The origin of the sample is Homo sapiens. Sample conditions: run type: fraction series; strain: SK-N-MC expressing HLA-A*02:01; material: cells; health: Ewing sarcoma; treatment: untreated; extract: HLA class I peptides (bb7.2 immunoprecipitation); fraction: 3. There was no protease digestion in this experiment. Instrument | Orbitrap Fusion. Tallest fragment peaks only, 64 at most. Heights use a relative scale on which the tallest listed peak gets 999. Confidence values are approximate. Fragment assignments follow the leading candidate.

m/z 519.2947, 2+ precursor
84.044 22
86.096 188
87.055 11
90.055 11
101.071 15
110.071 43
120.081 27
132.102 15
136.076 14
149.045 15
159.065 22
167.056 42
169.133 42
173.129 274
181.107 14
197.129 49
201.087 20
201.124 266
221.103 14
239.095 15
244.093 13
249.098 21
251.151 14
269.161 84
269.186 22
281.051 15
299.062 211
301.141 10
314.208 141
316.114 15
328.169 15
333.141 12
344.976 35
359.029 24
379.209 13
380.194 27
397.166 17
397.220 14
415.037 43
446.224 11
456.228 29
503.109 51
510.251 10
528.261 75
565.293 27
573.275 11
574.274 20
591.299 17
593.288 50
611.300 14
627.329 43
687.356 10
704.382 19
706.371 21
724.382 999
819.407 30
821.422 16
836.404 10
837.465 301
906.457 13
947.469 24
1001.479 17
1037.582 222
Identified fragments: 132.102 -> y1 +L, 269.161 -> y2 +H, 397.220 -> y3 +Q, 528.261 -> y4 +M, 627.329 -> y5 +V, 724.382 -> y6 +P, 837.465 -> y7 +L, 201.124 -> b2 +SL, 314.208 -> b3 +L, 251.151 -> y2-18, 379.209 -> y3-18, 380.194 -> y3-17, 510.251 -> y4-18, 173.129 -> a2, 1037.582 -> parent, 169.133 -> internal PV-28, 197.129 -> internal PV, 328.169 -> internal PVM, 397.166 -> internal MQH, 456.228 -> internal PVMQ, 593.288 -> internal PVMQH, 84.044 -> imm(Q-17), 86.096 -> imm(L/I), 101.071 -> imm(Q), 110.071 -> imm(H)
Best match: SLLPVMQHL (confidence 99%)
Elemental formula: C47H80N12O12S; Error: +0.9 ppm; Bond coverage: 7 of 8; From protein: G2/mitotic-specific cyclin-B1 (CCNB1, P14635); Taxon: Homo sapiens; Precursor neutral mass: 1036.575 Da; Residues the ladder does not order: S1-L2